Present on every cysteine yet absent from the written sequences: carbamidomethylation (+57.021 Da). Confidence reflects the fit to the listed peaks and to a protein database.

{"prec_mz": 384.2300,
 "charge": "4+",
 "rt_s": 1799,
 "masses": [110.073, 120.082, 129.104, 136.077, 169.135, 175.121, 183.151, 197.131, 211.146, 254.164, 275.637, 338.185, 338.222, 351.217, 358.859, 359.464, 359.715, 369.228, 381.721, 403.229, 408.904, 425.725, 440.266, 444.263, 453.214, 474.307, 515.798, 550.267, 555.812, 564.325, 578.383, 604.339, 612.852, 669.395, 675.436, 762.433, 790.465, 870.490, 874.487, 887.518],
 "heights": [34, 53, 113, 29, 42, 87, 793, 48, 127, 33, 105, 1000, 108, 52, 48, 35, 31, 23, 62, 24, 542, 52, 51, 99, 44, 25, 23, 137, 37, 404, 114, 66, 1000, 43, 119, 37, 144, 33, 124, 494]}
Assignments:
m/z 175.121: y1
m/z 338.185: y2
m/z 453.214: y3
m/z 550.267: y4
m/z 275.637: y4++
m/z 874.487: y7
m/z 515.798: y8++
m/z 564.325: y9++
m/z 612.852: y10++
m/z 408.904: y10+++
m/z 669.395: y11++
m/z 359.464: y12++++
m/z 197.131: b2
m/z 555.812: y9-NH3++
m/z 604.339: y10-NH3++
m/z 169.135: a2
m/z 183.151: internal PI-CO
m/z 211.146: internal PI
m/z 254.164: internal PR
m/z 351.217: internal PPR
m/z 578.383: internal PRPVK
m/z 675.436: internal PPRPVK
m/z 136.077: immonium Y
m/z 359.715: y12++++ iso1
ID: VPIPPRPVKPDYR (secure)
Modifications: none | Error: +5.3 ppm | Backbone bonds with an ion: 10 of 12 | Taxon: Homo sapiens

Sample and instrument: Sample from Homo sapiens. Sample conditions: strain: HEK293; material: cells; fraction: 04. Proteolysis was carried out with trypsin. Fragment ions were generated by HCD.